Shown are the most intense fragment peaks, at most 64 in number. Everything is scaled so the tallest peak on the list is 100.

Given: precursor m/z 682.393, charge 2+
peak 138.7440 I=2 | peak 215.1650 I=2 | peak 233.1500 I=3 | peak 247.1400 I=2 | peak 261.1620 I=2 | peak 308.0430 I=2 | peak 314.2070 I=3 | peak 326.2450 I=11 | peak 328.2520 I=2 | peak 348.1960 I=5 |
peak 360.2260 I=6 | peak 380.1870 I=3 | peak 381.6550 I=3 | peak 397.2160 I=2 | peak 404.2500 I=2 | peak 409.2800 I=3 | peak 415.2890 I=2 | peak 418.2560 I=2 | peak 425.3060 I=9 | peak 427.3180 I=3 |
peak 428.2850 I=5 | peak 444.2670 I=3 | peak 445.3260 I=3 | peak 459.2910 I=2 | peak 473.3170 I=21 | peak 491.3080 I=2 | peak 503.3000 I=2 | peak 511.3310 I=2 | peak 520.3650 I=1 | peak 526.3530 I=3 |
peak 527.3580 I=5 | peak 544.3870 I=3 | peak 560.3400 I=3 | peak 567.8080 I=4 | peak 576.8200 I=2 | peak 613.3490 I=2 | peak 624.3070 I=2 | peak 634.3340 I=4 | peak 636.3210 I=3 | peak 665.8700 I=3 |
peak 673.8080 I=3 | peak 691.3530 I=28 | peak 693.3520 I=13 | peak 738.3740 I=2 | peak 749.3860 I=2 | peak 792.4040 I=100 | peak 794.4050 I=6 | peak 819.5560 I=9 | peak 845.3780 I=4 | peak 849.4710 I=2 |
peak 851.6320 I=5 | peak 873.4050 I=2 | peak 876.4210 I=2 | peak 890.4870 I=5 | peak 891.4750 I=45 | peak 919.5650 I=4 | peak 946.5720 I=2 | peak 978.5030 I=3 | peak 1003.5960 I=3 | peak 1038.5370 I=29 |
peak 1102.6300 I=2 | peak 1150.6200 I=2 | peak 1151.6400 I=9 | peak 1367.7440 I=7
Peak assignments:
503.30	y4
634.33	y5 +M
691.35	y6 +G
792.40	y7 +T
891.48	y8 +V
1038.54	y9 +F
1151.64	y10 +L
326.25	b3 +LVL
473.32	b4 +F
567.81	y10-NH3^2
261.16	internal LF
348.20	internal FVT
Putative peptide: LVLFVTGMTNIR (high, 99%)
Formula: C62H106N16O16S
Share of listed intensity explained: 61%
Cleavages seen: 7 of 11
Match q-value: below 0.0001
Precursor neutral mass: 1362.771 Da

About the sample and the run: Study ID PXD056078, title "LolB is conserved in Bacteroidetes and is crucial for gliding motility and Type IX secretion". The sample was sourced from Flavobacterium johnsoniae. Proteins were digested with trypsin. Which instrument? timsTOF Pro.